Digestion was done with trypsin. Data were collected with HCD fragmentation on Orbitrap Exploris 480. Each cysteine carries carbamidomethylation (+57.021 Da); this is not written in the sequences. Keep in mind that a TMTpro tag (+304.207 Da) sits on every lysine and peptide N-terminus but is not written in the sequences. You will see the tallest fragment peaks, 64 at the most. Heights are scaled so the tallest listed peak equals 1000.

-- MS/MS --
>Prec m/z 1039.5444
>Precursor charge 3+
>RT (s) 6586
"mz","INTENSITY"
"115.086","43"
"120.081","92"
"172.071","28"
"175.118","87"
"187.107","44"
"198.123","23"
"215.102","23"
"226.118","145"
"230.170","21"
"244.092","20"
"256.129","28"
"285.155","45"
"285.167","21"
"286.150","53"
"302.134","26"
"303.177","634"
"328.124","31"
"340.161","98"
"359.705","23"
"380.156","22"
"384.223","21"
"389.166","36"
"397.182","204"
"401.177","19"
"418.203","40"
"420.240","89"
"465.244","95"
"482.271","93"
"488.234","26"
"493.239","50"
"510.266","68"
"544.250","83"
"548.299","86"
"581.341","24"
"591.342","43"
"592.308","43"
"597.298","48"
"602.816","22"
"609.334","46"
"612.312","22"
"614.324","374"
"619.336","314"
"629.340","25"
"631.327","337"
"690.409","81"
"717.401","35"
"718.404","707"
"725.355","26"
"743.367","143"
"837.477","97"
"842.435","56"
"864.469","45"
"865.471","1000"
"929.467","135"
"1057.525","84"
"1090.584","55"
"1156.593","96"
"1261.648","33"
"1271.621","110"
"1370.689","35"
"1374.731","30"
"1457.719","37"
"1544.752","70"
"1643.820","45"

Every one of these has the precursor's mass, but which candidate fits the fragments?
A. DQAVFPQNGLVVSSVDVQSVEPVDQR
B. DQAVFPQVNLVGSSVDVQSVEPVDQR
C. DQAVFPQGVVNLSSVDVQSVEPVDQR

The answer is A.

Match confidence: 99%
Fragment matches: 175.118 is y1, 303.177 is y2, 418.203 is y3, 614.324 is y5, 743.367 is y6, 842.435 is y7, 929.467 is y8, 1057.525 is y9, 1156.593 is y10, 1271.621 is y11, 1370.689 is y12, 1457.719 is y13, 1544.752 is y14, 1643.820 is y15, 420.240 is b1, 548.299 is b2, 619.336 is b3, 718.404 is b4, 865.471 is b5, 1090.584 is b7, 1261.648 is b9, 1374.731 is b10, 285.167 is y2-H2O, 286.150 is y2-NH3, 401.177 is y3-NH3, 597.298 is y5-NH3, 725.355 is y6-H2O, 591.342 is a3, 690.409 is a4, 837.477 is a5, 172.071 is internal NG, 187.107 is internal VS, 198.123 is internal PQ-CO, 215.102 is internal VD, 226.118 is internal PQ, 244.092 is internal DQ, 285.155 is internal NGL, 302.134 is internal SVD, 340.161 is internal PQN, 384.223 is internal NGLV, 389.166 is internal SSVD, 397.182 is internal PQNG, 510.266 is internal PQNGL, 609.334 is internal PQNGLV, 120.081 is Imm-F